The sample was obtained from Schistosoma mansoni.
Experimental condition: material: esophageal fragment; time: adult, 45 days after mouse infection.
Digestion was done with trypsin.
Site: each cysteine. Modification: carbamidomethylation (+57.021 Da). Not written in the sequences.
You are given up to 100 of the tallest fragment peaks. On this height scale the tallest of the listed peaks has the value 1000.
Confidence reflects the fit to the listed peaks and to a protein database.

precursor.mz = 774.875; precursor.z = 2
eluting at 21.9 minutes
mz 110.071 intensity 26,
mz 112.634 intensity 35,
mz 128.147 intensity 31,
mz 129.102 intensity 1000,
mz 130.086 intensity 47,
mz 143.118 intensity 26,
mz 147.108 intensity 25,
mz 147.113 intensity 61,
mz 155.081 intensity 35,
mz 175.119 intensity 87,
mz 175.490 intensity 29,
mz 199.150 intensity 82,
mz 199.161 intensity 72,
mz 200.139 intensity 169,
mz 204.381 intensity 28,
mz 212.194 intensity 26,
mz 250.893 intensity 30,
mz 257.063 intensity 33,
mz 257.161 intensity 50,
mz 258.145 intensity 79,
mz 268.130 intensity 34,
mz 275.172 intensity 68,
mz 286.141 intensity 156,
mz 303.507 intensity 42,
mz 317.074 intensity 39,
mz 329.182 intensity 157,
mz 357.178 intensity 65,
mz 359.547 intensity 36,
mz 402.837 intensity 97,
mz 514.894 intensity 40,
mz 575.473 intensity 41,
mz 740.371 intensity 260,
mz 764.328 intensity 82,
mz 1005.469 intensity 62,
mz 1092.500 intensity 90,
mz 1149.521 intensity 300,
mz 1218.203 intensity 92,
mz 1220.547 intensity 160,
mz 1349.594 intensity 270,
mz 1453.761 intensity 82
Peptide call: AKEAGSDNMQELQK
Estimated probability: 90%
Other possibilities: -
Mods: none
Calculated monoisotopic mass: 1547.7250 Da
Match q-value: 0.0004
Protein: Hsp90 chaperone protein kinase-targeting subunit (G4LZY4)
Species: Schistosoma mansoni
Measured neutral mass: 1547.735 Da
Peak assignments:
y1 +K	147.113
y2 +Q	275.172
y8	1005.469
y9 +S	1092.500
y10 +G	1149.521
y12 +EA	1349.594
b2 +AK	200.139
b3 +E	329.182
y1-H2O	129.102
y1-NH3	130.086
y2-H2O	257.161
y2-NH3	258.145